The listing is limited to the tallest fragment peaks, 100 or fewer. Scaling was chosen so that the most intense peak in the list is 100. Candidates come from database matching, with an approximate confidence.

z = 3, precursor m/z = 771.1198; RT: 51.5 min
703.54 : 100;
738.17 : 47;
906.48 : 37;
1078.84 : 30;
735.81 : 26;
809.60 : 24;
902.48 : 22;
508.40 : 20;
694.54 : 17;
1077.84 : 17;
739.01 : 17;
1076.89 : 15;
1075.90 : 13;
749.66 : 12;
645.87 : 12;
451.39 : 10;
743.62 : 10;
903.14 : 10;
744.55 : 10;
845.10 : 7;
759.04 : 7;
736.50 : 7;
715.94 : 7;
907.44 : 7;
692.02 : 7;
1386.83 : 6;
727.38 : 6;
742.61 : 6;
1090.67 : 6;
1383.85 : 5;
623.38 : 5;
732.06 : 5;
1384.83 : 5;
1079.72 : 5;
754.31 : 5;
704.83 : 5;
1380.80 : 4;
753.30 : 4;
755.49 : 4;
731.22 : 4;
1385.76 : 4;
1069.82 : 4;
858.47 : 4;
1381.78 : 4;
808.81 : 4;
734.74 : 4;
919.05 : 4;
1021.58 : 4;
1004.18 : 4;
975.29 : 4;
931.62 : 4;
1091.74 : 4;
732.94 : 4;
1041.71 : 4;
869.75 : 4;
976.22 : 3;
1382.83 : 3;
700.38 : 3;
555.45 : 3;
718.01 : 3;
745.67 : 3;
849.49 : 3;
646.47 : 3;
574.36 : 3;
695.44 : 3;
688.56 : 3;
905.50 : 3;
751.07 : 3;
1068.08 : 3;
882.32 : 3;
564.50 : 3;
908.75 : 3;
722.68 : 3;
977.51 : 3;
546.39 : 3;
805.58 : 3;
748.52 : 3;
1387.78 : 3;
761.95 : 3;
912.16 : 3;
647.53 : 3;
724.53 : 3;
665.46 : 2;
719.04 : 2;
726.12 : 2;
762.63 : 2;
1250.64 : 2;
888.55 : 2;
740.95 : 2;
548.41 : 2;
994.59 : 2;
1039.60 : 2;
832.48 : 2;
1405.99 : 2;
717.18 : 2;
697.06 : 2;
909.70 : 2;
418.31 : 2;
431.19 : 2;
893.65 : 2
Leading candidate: [+304.2071]-GIVNAVK[+304.2071]DPDAN[+0.9840]GK[+304.2071] (prob. 99%)
Modified residues: a TMTpro tag on the N-terminus, a TMTpro tag on K7, deamidation on N12 and a TMTpro tag on K14; Molecular formula: C83[13C]21H174N20[15N]6O31; Calculated monoisotopic mass: 2310.3365 Da; Bonds covered: 8 of 13; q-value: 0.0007; Source protein: NADH dehydrogenase [ubiquinone] 1 alpha subcomplex subunit 9, mitochondrial (NDUFA9, Q16795); Species: Homo sapiens; Observed mass: 2310.338 Da; Stretches of unproven order: G1-V3, A5-K7, P9-D10
Peak labels: y1 (451.39), y2 (508.40), y3 (623.38), y4 (694.54), y6 (906.48), y7 (1021.58), b3 (574.36), b4 (688.56), b7^2+ (645.87), b8 (1405.99), b8^2+ (703.54), b12^2+ (902.48), y5 or b10^2+ (809.60), y4 13C (695.44), y6 13C (907.44)

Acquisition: Organism(s): Homo sapiens. Sample conditions: material: retina (macular punch inferior to fovea); mixed in multiplex: post-mortem interval 12 h and 18 h, 7 donors; fraction: high pH fraction 26% acetonitrile. Cleaved with trypsin. The instrument was Orbitrap Eclipse, and the fragmentation method was CID. Expect fragment mass errors of up to 0.5 m/z.